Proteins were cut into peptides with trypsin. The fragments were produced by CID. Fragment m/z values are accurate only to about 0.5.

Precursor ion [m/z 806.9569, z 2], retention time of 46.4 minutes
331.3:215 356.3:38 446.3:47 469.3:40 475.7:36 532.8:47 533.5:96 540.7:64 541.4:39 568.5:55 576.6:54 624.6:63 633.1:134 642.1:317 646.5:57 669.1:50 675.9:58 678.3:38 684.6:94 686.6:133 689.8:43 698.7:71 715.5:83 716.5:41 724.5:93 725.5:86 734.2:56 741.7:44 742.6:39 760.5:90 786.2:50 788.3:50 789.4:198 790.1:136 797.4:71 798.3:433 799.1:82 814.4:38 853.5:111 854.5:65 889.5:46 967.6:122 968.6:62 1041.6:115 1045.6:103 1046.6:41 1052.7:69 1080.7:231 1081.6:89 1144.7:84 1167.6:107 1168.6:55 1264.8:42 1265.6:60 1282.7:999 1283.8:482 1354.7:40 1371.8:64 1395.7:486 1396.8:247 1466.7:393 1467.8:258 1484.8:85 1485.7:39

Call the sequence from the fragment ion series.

The precursor at m/z 806.9569, charge 2+, has a neutral mass of 1611.899 Da.

y fragments, read from the C-terminus, starting with one water and one proton (19.018):
y(n) 331.3: +312.3 = tentatively R + R
y(n) 446.3: +115.0 = D
y(n) 533.5: +87.2 = S
y(n) 646.5: +113.0 = L/I
y(n) 760.5: +114.0 = N
y(n) 889.5: +129.0 = E
y(n) 1045.6: +156.1 = R
y(n) 1144.7: +99.1 = V
y(n) 1371.8: +227.1 = tentatively A + R, or K/Q + V, or L/I + N, order unknown
MH+ minus the last y ion: 241.1 = tentatively K/Q + L/I, order unknown

b-ion series, N-terminus onward, starting at 1.007 (a proton):
b(n) 356.3: +355.3 = a stretch of undetermined residues
b(n) 469.3: +113.0 = L/I
b(n) 568.5: +99.2 = V
b(n) 724.5: +156.0 = R
b(n) 853.5: +129.0 = E
b(n) 967.6: +114.1 = N
b(n) 1080.7: +113.1 = L/I
b(n) 1167.6: +86.9 = S
b(n) 1282.7: +115.1 = D
b(n) 1395.7: +113.0 = L/I
b(n) 1466.7: +71.0 = A
Final b -> MH+ less water: 128.2 = K/Q

b 356.3 plus y 1371.8 differs from the neutral mass plus two protons by 114.2 = N

These steps get as far as [241.1 Da]NLVRENLSDLA(K/Q), leaving the gaps open. Read L as L or I.

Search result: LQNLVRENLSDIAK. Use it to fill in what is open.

LQ accounts for the 241.1 gap (calc. 241.143).
Whole peptide: calculated 1611.894 Da, measured 1611.899.

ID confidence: 0.99
Interpreted peaks:
331.3 y3
356.3 b3
446.3 y4
469.3 b4
533.5 y5
568.5 b5
642.1 b11++
646.5 y6
686.6 y12++
724.5 b6
760.5 y7
798.3 precursor-H2O++
853.5 b7
854.5 b7 iso1
889.5 y8
967.6 b8
968.6 b8 iso1
1045.6 y9
1046.6 y9 iso1
1052.7 a9
1080.7 b9
1081.6 b9 iso1
1144.7 y10
1167.6 b10
1168.6 b10 iso1
1264.8 b11-H2O
1265.6 b11-NH3
1282.7 b11
1283.8 b11 iso1
1354.7 y12-NH3
1371.8 y12
1395.7 b12
1396.8 b12 iso1
1466.7 b13
1467.8 b13 iso1